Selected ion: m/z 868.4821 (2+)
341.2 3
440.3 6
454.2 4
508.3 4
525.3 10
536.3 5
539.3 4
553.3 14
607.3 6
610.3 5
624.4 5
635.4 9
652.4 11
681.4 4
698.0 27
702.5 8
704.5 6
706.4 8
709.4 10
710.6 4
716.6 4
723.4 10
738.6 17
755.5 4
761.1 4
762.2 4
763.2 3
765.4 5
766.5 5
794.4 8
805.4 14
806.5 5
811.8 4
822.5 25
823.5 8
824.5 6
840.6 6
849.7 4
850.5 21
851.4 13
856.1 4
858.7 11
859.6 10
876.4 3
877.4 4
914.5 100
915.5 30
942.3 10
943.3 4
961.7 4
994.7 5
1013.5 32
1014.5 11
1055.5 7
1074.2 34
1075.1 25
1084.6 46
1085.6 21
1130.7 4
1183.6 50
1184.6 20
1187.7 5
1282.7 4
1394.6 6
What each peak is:
454.2 b4
525.3 a5
536.3 b5-NH3
553.3 b5
624.4 a6
635.4 b6-NH3
652.4 b6
702.5 y6
706.4 b7-NH3
723.4 b7
794.4 a8
805.4 b8-NH3
806.5 b8-NH3 M+1
822.5 b8
823.5 b8 M+1
914.5 y8
915.5 y8 M+1
1013.5 y9
1014.5 y9 M+1
1084.6 y10
1085.6 y10 M+1
1130.7 b11-NH3
1183.6 y11
1184.6 y11 M+1
1282.7 y12
Match: LPENVVAVPDLLEATR, probability 99%
Molecular formula: C77H130N20O25
Share of listed intensity explained: 60%
Backbone bonds with an ion: 6 of 15
Precursor neutral mass: 1734.950 Da

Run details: The sample was taken from Magallana gigas. Experimental condition: material: gill mitochondria; extract: phosphoprotein-enriched mitochondrial proteins. Protein digestion was performed with trypsin. MS2 resolution: low (0.5 m/z tolerance).